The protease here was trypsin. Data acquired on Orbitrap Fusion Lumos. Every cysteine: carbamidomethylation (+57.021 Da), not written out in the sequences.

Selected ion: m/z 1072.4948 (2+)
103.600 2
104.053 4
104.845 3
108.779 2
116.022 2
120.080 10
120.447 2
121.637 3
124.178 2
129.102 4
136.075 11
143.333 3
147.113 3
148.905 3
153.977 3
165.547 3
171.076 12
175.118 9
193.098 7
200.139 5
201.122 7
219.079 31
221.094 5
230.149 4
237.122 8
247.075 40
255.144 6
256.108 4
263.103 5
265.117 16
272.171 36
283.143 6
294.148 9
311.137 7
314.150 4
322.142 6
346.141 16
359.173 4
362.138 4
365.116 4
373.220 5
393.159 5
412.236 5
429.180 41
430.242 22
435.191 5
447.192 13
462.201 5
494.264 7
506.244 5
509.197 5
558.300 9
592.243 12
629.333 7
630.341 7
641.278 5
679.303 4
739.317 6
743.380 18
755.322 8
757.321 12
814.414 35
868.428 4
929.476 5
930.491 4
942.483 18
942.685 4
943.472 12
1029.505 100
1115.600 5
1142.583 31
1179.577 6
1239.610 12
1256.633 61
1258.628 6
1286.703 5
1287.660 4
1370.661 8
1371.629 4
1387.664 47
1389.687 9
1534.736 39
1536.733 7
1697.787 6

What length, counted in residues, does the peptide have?
Peptide length = 19 residues.

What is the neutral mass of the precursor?
Taking the proton mass 1.00728 off the m/z and then multiplying by 2 gives 2142.975 Da.

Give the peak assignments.
- y1 +R, 175.118
- y2 +P, 272.171
- y3 +T, 373.220
- y4 +G, 430.242
- y5 +Q, 558.300
- y6 +A, 629.333
- y7 +N, 743.380
- y8 +A, 814.414
- y9 +Q, 942.483
- y10 +S, 1029.505
- y11 +L, 1142.583
- y12 +N, 1256.633
- y13 +M, 1387.664
- y14 +F, 1534.736
- y15 +Y, 1697.787
- b2 +DM, 247.075
- b3 +V, 346.141
- b4 +T, 447.192
- b6 +YF, 757.321
- y2-NH3, 255.144
- y4-H2O, 412.236
- y10-H2O^2, 506.244
- y12-NH3, 1239.610
- y13-NH3, 1370.661
- b4-H2O, 429.180
- b5-H2O, 592.243
- b6-H2O, 739.317
- a2, 219.079
- internal-VT, 201.122
- internal-TY-CO, 237.122
- internal-TY, 265.117
- internal-YF-CO, 283.143
- internal-YF, 311.137
- internal-MNL, 359.173
- internal-FMN, 393.159
- Imm-M, 104.053
- Imm-F, 120.080
- Imm-Y, 136.075

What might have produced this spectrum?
{"DMVTYFMNLSQANAQGTPR": "99%"}

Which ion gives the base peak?
The annotation at m/z 1029.505 is y10, which stands for the last 10 residues (SQANAQGTPR), charge 1+.